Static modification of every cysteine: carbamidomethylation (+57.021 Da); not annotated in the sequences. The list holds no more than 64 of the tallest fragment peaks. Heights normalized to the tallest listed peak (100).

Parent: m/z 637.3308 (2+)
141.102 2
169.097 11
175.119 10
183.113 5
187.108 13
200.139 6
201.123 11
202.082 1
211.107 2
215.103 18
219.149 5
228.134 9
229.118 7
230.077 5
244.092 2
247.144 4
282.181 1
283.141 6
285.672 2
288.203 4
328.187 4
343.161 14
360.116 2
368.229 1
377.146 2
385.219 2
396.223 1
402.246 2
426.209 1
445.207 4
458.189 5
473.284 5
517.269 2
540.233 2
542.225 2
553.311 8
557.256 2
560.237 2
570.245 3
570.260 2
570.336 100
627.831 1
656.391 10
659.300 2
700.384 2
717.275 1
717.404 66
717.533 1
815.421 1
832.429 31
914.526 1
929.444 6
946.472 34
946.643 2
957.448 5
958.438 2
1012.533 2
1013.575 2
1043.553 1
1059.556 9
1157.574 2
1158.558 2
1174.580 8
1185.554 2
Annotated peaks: y_1 at 175.119; y_2 at 288.203; y_3 at 402.246; y_4 at 473.284; y_5 at 570.336; y_5^2 at 285.672; y_6 at 717.404; y_7 at 832.429; y_8 at 946.472; y_9 at 1059.556; y_10 at 1174.580; b_2 at 215.103; b_3 at 328.187; b_5 at 557.256; y_3-NH3 at 385.219; y_5-NH3 at 553.311; y_6-NH3 at 700.384; y_8-NH3 at 929.444; y_10-NH3 at 1157.574; b_5-NH3 at 540.233; a_2 at 187.108; PA-CO internal at 141.102; PA internal at 169.097; LN-CO internal at 200.139; DL-CO internal at 201.123; ND-CO internal at 202.082; LN internal at 228.134; DL internal at 229.118; ND internal at 230.077; PAN internal at 283.141; DLN internal at 343.161; NDF internal at 377.146; PANL internal at 396.223; DLND internal at 458.189
Possible identities:
- VDLNDFPANLR, 0.99
Modified residues: none; Backbone bonds with an ion: 10 of 10; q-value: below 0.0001; Protein match: Tetratricopeptide repeat protein (B9G79_14350, A0A1Z3NB19); Residues: 149-159; Residues the ladder does not order: none

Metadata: Sample conditions: organism: Bdellovibrio bacteriovorus; material: cells; extract: whole cell extract; method: Q Exactive, HCD, 120 min gradient. The proteins were cleaved with trypsin. Ion dissociation was performed by HCD.